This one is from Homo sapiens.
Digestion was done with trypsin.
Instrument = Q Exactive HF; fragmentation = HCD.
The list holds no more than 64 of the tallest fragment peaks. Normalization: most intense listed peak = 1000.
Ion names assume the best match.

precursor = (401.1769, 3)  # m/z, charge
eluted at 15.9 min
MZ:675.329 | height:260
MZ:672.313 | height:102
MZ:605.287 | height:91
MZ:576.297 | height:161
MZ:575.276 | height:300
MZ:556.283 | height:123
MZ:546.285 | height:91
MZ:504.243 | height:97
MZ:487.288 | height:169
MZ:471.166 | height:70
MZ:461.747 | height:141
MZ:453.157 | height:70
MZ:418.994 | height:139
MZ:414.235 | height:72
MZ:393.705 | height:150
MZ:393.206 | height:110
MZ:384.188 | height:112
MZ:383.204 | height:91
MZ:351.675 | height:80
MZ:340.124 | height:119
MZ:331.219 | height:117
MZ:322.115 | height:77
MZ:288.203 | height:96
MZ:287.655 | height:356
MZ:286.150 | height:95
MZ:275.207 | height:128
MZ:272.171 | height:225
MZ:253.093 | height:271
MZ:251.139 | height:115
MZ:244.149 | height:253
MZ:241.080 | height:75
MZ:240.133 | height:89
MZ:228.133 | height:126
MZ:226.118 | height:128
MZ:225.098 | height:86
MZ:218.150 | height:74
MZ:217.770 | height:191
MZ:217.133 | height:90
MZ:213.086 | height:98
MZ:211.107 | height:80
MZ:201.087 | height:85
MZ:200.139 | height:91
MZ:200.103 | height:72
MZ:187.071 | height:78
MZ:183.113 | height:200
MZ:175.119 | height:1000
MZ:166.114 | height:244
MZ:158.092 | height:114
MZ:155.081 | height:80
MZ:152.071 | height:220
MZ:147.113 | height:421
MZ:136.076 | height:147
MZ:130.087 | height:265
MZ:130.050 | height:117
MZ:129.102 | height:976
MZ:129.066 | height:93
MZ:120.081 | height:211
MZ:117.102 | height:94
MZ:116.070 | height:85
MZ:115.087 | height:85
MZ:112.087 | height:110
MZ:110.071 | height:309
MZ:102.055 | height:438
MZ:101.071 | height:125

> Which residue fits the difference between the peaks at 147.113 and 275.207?
The distance between the peaks is 128.094, which fits the residue mass of lysine (K), 128.095.

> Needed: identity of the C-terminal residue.
Residue: lysine (K).

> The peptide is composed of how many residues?
Length: 10 residues.

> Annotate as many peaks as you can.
{"147.113": "y1 +K", "275.207": "y2 +K", "487.288": "y4 +PD", "244.149": "y4²⁺", "253.093": "b2 +DH", "340.124": "b3 +S", "471.166": "b4 +M", "129.102": "y1-H2O", "130.087": "y1-NH3", "322.115": "b3-H2O", "453.157": "b4-H2O", "225.098": "a2", "102.055": "imm. E", "110.071": "imm. H"}

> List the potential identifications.
* DHSMEDPDKK: 0.99

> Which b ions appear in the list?
b2, b3 and b4.

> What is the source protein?
(E3-independent) E2 ubiquitin-conjugating enzyme (UBE2O, Q9C0C9), residues 409 to 418.